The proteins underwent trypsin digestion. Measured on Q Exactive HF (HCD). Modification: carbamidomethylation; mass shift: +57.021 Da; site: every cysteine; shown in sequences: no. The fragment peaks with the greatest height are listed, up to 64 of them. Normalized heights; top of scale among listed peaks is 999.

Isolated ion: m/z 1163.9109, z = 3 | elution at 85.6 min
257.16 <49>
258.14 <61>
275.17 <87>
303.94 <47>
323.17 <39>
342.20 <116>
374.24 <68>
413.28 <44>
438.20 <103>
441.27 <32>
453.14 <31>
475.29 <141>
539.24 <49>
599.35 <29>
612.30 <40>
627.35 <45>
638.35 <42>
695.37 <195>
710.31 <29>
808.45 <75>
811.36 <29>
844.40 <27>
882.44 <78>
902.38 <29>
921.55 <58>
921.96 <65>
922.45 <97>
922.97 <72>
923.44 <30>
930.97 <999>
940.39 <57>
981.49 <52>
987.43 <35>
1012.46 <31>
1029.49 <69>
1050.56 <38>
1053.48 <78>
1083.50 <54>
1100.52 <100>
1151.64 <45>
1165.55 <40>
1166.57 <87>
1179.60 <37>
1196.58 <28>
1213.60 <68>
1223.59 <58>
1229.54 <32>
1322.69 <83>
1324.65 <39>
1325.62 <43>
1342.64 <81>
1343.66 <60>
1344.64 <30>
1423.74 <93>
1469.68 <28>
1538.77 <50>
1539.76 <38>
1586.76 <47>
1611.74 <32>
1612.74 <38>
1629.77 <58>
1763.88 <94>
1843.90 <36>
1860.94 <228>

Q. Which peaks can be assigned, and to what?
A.
- y2, 275.17
- y3, 374.24
- y4, 475.29
- y5, 638.35
- y6, 695.37
- y7, 808.45
- y8, 921.55
- y10, 1151.64
- y12, 1322.69
- y13, 1423.74
- y14, 1538.77
- y16, 1763.88
- y16²⁺, 882.44
- y17, 1860.94
- y17²⁺, 930.97
- y18²⁺, 981.49
- b3, 342.20
- b4, 441.27
- b5, 627.35
- b7, 844.40
- b9, 1029.49
- b10, 1100.52
- b11, 1213.60
- b12, 1342.64
- b14, 1629.77
- y2-H2O, 257.16
- y2-NH3, 258.14
- y17-NH3, 1843.90
- y17-H2O²⁺, 921.96
- y17-NH3²⁺, 922.45
- b9-NH3, 1012.46
- b10-NH3, 1083.50
- b11-NH3, 1196.58
- b12-NH3, 1325.62
- b14-NH3, 1612.74
- a4, 413.28
- a5, 599.35
- int. PPQ, 323.17
- int. PPQD, 438.20
- int. PPQDT, 539.24

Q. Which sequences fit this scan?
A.
1) LLDVWGCNAALEWTPPQDTGNTELLGYTVQK: 0.90

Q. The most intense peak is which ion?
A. m/z 930.97 corresponds to y17²⁺, i.e. the last 17 residues (PPQDTGNTELLGYTVQK), charge 2+.

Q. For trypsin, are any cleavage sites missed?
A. No site was missed.